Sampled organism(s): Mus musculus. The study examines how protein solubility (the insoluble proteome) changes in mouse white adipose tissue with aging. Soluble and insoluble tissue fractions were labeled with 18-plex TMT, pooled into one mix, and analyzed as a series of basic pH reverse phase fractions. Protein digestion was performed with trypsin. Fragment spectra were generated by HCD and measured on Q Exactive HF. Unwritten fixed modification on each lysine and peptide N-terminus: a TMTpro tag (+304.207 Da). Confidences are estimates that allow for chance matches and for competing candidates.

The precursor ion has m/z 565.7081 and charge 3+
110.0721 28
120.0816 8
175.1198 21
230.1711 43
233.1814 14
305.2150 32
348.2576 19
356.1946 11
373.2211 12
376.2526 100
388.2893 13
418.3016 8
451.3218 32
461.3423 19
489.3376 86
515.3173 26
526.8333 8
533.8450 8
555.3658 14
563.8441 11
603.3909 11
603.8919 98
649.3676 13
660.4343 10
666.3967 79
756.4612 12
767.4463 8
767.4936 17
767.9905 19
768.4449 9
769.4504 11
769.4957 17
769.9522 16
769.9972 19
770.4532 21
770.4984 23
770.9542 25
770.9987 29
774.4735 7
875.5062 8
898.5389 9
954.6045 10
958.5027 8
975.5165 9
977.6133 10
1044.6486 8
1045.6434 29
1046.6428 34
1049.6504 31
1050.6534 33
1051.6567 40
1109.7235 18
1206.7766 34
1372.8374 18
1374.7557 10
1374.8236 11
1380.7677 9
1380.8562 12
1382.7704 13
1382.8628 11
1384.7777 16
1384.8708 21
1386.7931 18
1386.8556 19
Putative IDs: {"ALPPEKK": "95%"}
Modified residues: only the fixed ones
Monoisotopic mass: 1694.0912 Da
Error: +6.6 ppm
Measured neutral mass: 1694.102 Da
Order not shown by the fragments: P4-K6
Explained peaks: whole tag = 305.2150, a1 = 348.2576, b1 = 376.2526, y1 = 451.3218, a2 = 461.3423, b2 = 489.3376, y4(2+) = 555.3658, y5(2+) = 603.8919, y6(2+) = 660.4343, int PPEK = 756.4612, y4 = 1109.7235, y5 = 1206.7766